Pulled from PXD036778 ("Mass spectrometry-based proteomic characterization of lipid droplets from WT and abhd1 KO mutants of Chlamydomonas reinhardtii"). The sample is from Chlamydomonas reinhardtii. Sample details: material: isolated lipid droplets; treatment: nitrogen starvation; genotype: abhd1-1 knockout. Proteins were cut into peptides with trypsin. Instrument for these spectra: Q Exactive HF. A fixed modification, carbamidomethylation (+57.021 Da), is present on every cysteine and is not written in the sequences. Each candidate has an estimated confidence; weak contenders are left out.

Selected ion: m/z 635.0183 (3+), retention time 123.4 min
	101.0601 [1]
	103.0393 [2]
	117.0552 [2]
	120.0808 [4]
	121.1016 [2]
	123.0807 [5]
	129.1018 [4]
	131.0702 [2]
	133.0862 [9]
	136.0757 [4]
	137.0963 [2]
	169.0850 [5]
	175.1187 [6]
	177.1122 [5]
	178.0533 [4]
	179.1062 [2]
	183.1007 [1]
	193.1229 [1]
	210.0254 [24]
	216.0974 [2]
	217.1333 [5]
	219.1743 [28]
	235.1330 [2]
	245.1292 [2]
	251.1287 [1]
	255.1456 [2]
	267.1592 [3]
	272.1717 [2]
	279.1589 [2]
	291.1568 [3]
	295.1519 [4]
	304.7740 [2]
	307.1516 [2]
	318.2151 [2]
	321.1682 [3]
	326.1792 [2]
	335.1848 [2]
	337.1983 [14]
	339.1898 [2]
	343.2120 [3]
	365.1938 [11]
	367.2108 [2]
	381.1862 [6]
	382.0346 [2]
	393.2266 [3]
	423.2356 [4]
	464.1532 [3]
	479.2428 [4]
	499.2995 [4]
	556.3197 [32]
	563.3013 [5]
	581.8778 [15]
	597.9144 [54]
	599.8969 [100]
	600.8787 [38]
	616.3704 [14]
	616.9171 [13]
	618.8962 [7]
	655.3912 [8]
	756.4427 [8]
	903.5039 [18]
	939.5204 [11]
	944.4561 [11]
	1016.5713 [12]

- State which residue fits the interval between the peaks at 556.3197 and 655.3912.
  The spacing comes out at 99.0715. That corresponds to valine (V), residue mass 99.0684.

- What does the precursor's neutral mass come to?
  M = (m/z − 1.00728) × 3 = 1902.033 Da.

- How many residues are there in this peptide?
  A total of 18 residues.

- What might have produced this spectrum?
  #1 TNPFLADKLFTVGGVAPR - firm, 99%

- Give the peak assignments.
  * 556.3197 = y6
* 903.5039 = y9
* 756.4427 = y8
* 655.3912 = y7
* 175.1187 = y1
* 499.2995 = y5
* 120.0808 = imm F
* 343.2120 = y3
* 326.1792 = y3-NH3
* 216.0974 = b2
* 255.1456 = y2-NH3
* 272.1717 = y2

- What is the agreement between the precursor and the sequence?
  Compared with the calculated m/z (635.0194), the error amounts to -1.7 ppm.